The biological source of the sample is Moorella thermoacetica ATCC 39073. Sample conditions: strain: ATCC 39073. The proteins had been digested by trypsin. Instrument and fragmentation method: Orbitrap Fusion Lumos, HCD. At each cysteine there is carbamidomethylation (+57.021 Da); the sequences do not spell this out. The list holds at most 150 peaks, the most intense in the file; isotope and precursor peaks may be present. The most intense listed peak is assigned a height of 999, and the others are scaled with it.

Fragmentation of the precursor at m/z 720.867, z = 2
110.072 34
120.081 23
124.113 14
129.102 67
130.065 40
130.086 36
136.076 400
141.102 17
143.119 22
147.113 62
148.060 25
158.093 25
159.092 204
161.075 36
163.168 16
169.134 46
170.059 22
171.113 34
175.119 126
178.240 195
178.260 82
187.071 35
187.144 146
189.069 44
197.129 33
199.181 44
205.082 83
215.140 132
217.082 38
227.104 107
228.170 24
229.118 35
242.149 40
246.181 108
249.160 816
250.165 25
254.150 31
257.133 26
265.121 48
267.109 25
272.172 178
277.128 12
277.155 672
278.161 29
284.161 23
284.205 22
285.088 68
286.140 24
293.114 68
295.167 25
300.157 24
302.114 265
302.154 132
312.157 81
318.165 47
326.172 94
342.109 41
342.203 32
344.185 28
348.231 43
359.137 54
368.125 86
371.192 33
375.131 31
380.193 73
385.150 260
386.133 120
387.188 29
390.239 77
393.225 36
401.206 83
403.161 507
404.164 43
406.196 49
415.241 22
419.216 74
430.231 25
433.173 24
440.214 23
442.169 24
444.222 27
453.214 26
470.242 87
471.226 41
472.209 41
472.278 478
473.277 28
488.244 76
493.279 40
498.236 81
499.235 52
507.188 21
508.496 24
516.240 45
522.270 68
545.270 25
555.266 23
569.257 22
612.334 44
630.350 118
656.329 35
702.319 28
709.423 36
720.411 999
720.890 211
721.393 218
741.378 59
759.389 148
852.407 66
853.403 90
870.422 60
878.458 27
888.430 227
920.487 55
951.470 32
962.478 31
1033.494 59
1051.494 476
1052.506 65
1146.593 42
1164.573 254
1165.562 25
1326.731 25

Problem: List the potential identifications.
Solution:
1) LYIYEEGTPEVK (secure)

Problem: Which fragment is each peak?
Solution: y1-H2O = 129.102 | y1-NH3 = 130.086 | immonium Y = 136.076 | y1 = 147.113 | int. EG = 187.071 | int. PE = 227.104 | y2-H2O = 228.170 | int. EV = 229.118 | y2 = 246.181 | a2 = 249.160 | a2 13C = 250.165 | int. YE-CO = 265.121 | b2 = 277.155 | b2 13C = 278.161 | int. YE = 293.114 | int. PEV = 326.172 | y7-H2O^2+ = 371.192 | y7^2+ = 380.193 | b3 = 390.239 | int. IYE = 406.196 | y4 = 472.278 | y4 13C = 473.277 | int. YIYE = 569.257 | y6-H2O = 612.334 | y6 = 630.350 | y7-H2O = 741.378 | y7 = 759.389 | y8-H2O = 870.422 | y8 = 888.430 | y9-H2O = 1033.494 | y9 = 1051.494 | y9 13C = 1052.506 | y10 = 1164.573